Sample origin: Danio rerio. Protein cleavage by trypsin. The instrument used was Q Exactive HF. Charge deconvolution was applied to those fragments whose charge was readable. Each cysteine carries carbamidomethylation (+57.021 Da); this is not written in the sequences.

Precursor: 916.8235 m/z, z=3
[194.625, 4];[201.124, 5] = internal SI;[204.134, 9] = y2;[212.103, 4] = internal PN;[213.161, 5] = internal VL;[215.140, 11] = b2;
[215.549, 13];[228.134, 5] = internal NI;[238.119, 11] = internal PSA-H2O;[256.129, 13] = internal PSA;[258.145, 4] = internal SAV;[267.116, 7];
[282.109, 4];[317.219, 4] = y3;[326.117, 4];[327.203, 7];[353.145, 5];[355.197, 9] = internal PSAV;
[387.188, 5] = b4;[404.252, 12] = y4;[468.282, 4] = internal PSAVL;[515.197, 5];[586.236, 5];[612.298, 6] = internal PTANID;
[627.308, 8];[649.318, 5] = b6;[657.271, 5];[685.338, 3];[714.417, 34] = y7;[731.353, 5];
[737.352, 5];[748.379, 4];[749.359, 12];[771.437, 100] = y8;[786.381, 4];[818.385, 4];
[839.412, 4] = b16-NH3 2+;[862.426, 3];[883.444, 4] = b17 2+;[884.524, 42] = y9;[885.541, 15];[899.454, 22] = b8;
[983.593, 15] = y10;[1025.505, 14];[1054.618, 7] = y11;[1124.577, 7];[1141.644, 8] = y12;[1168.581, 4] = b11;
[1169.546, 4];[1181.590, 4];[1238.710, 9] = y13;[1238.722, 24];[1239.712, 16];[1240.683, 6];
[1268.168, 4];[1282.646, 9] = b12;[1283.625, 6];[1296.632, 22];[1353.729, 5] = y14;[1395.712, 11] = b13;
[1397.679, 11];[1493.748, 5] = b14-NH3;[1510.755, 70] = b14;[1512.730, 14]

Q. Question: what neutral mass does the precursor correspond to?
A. Subtract 1.00728 from the m/z and multiply the result by 3: 2747.449 Da.

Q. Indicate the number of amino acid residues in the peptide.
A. 27 residues long.

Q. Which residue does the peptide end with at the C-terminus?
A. K, that is, lysine.

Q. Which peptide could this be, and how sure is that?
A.
* ITGDVYIHPTANIDPSAVLGPNVSIGK - high